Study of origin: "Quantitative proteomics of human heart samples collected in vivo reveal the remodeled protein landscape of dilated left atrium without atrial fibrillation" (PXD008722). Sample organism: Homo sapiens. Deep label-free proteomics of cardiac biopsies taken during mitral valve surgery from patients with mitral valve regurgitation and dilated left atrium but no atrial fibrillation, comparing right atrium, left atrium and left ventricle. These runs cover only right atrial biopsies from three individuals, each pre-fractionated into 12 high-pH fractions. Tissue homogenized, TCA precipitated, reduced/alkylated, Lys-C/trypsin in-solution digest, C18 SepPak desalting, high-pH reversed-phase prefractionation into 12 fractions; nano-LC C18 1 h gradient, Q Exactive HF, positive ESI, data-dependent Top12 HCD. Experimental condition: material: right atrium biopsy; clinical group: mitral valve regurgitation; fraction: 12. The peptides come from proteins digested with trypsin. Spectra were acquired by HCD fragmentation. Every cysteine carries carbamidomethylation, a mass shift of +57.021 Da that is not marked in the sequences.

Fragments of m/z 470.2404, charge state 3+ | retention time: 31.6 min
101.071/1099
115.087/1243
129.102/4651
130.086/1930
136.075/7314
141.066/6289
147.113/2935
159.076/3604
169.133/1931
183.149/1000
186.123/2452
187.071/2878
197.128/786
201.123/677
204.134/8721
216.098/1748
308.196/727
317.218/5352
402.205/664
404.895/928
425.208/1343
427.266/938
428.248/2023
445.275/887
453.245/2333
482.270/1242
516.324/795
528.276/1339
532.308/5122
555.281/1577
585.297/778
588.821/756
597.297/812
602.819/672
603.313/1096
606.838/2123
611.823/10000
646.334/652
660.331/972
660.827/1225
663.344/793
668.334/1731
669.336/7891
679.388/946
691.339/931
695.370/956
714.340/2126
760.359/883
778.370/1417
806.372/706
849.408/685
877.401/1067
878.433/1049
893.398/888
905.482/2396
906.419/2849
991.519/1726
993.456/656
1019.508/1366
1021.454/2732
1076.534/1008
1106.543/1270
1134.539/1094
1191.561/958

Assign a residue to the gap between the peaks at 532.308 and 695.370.
Peak-to-peak difference 163.062; matches tyrosine (Y), residue mass 163.063.

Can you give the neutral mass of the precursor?
1407.699 Da = 3 × (m/z − 1.00728).

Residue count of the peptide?
Residue count: 12.

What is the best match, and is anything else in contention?
#1 ADLRET[+27.9949]YSQLGK (probable)

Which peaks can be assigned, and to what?
- 101.071: Q immonium
- 129.102: y1-H2O
- 130.086: y1-NH3
- 136.075: Y immonium
- 147.113: y1
- 159.076: a2
- 186.123: y2-H2O
- 187.071: b2
- 204.134: y2
- 216.098: internal SQ
- 317.218: y3
- 427.266: y4-H2O
- 428.248: y4-NH3
- 445.275: y4
- 528.276: internal LRET[+27.9949]
- 532.308: y5
- 555.281: y9(2+)
- 585.297: b5
- 602.819: y10-H2O(2+)
- 603.313: y10-NH3(2+)
- 611.823: y10(2+)
- 660.331: y11-H2O(2+)
- 660.827: y11-NH3(2+)
- 669.336: y11(2+)
- 695.370: y6
- 714.340: b6
- 849.408: a7
- 877.401: b7